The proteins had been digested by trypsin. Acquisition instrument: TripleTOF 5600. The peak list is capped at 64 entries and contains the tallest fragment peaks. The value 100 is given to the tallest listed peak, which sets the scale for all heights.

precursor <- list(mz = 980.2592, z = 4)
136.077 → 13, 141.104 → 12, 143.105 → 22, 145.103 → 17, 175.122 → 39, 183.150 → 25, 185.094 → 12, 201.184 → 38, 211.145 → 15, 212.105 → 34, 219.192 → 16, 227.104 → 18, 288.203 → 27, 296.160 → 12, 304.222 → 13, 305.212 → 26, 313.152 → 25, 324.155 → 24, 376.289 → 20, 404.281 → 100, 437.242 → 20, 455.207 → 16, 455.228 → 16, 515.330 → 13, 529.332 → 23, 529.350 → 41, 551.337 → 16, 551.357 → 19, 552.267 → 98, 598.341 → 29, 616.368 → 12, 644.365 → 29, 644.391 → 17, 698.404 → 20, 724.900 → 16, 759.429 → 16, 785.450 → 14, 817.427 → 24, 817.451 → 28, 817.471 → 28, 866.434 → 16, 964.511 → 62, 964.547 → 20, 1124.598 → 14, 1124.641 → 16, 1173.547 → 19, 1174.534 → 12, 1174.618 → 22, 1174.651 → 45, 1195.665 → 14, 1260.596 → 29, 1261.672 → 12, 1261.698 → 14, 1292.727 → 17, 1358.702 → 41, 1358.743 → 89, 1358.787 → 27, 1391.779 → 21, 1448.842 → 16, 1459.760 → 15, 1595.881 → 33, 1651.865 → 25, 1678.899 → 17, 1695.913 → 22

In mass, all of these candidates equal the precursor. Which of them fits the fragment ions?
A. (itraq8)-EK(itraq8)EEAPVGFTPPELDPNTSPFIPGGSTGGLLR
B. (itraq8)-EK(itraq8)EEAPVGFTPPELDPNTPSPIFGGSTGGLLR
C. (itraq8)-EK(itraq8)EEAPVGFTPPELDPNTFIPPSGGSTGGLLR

Candidate B. Matches (b and y ions) = 17 for A, 19 for B and 16 for C.

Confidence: almost certain, 99%
Peak annotations: 552.27 -> internal PPELD; 1358.74 -> y14; 964.51 -> y10; 1174.65 -> y12; 175.12 -> y1; 1595.88 -> b9; 598.34 -> b5^2; 817.45 -> y9; 288.20 -> y2; 305.21 -> tag ion; 313.15 -> internal PNT; 1651.87 -> b26^2; 324.16 -> internal PPE; 1391.78 -> b7; 1678.90 -> b10-H2O; 1292.73 -> b6; 1124.64 -> b4; 724.90 -> b8^2; 1448.84 -> b8; 1124.60 -> b15^2; 1261.70 -> y13; 1195.67 -> b5; 515.33 -> y5; 616.37 -> y6; 296.16 -> internal TPP